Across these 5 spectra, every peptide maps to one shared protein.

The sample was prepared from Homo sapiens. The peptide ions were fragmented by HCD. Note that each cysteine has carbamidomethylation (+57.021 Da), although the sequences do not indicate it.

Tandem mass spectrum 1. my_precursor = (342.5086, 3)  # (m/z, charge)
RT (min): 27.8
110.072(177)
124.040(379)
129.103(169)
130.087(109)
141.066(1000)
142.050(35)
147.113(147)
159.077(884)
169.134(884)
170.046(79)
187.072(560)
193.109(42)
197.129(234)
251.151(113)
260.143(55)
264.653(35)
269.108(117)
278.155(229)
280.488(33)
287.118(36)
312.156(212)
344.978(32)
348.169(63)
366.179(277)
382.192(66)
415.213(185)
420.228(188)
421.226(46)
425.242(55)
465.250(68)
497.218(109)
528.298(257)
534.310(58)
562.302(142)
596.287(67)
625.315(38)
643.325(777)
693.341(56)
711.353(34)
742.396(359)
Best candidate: GEPVDLHMK - very strong, 99%
Peaks accounted for:
147.113 y(1)
278.155 y(2)
415.213 y(3)
528.298 y(4)
264.653 y(4)^2
643.325 y(5)
742.396 y(6)
420.228 y(7)^2
280.488 y(7)^3
187.072 b(2)
129.103 y(1)-H2O
130.087 y(1)-NH3
260.143 y(2)-H2O
625.315 y(5)-H2O
159.077 a(2)
169.134 int PV-CO
197.129 int PV
251.151 int LH
269.108 int HM
312.156 int PVD
366.179 int DLH
382.192 int LHM
425.242 int PVDL
465.250 int VDLH
497.218 int DLHM
562.302 int PVDLH
693.341 int PVDLHM
110.072 imm. H

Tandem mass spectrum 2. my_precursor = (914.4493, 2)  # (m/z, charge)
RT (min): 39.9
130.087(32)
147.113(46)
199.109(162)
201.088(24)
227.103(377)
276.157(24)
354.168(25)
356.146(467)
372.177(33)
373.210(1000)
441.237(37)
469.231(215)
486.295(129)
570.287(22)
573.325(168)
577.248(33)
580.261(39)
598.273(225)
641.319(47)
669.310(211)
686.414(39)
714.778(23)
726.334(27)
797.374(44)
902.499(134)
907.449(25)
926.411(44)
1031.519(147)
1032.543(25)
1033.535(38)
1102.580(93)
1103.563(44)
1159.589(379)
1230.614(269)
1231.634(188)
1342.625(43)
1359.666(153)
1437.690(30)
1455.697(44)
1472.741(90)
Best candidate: PEELEAGAESELSLPEK - very strong, 99%
Peaks accounted for:
147.113 y(1)
276.157 y(2)
373.210 y(3)
486.295 y(4)
573.325 y(5)
686.414 y(6)
1031.519 y(9)
1102.580 y(10)
1159.589 y(11)
1230.614 y(12)
1359.666 y(13)
1472.741 y(14)
227.103 b(2)
356.146 b(3)
469.231 b(4)
598.273 b(5)
669.310 b(6)
726.334 b(7)
797.374 b(8)
926.411 b(9)
1455.697 b(14)
130.087 y(1)-NH3
580.261 b(5)-H2O
1437.690 b(14)-H2O
199.109 a(2)
441.237 a(4)
641.319 a(6)
201.088 int EA
354.168 int EEL-H2O
372.177 int EEL

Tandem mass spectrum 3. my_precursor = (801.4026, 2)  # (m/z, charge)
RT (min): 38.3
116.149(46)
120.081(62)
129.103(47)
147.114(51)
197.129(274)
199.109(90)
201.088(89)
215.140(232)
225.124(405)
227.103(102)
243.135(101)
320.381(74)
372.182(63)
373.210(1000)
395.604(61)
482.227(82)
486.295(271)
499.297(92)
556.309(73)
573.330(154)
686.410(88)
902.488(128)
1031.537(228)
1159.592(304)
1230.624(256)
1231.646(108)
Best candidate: ELEAGAESELSLPEK - very strong, 99%
Peaks accounted for:
147.114 y(1)
373.210 y(3)
486.295 y(4)
573.330 y(5)
686.410 y(6)
902.488 y(8)
1031.537 y(9)
1159.592 y(11)
1230.624 y(12)
243.135 b(2)
372.182 b(3)
129.103 y(1)-H2O
556.309 y(5)-NH3
225.124 b(2)-H2O
482.227 b(5)-H2O
215.140 a(2)
199.109 int PE-CO
201.088 int EA
227.103 int PE

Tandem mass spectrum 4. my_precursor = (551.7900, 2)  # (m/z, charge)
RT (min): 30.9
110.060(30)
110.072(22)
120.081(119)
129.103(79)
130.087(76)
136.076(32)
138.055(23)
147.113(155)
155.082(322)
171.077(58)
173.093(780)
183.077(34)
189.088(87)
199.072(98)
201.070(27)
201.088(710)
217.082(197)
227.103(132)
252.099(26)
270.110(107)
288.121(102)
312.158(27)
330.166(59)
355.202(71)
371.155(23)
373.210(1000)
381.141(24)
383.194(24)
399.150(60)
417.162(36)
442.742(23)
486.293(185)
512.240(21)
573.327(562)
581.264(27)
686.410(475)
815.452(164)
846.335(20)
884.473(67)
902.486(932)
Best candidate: AESELSLPEK - strong, 90%
Peaks accounted for:
147.113 y(1)
373.210 y(3)
486.293 y(4)
573.327 y(5)
686.410 y(6)
815.452 y(7)
902.486 y(8)
201.088 b(2)
288.121 b(3)
417.162 b(4)
129.103 y(1)-H2O
130.087 y(1)-NH3
355.202 y(3)-H2O
884.473 y(8)-H2O
442.742 y(8)-H2O^2
183.077 b(2)-H2O
270.110 b(3)-H2O
399.150 b(4)-H2O
512.240 b(5)-H2O
173.093 a(2)
189.088 int ES-CO
199.072 int ES-H2O
217.082 int ES
227.103 int PE
312.158 int SEL-H2O
330.166 int SEL

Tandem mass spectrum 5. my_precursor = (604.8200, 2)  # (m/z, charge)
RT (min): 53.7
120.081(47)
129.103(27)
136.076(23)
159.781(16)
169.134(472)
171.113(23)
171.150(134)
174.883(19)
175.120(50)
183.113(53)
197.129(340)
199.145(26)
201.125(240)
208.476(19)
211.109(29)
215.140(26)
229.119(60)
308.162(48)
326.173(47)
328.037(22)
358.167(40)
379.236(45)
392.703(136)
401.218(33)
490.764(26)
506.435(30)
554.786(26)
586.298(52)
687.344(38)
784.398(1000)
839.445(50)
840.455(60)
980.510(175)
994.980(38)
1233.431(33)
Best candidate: EVPVPTGQPER - very strong, 99%
Peaks accounted for:
175.120 y(1)
401.218 y(3)
586.298 y(5)
687.344 y(6)
784.398 y(7)
392.703 y(7)^2
490.764 y(9)^2
229.119 b(2)
326.173 b(3)
211.109 b(2)-H2O
308.162 b(3)-H2O
201.125 a(2)
169.134 int VP-CO
197.129 int VP

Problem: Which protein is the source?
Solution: Phosphatidate phosphatase LPIN3 (LPIN3, Q9BQK8).

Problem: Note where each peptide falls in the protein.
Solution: GEPVDLHMK (71-79), PEELEAGAESELSLPEK (163-179), ELEAGAESELSLPEK (165-179), AESELSLPEK (170-179), EVPVPTGQPER (352-362).

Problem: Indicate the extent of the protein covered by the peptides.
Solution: Out of 851 residues, 37; that is 4%.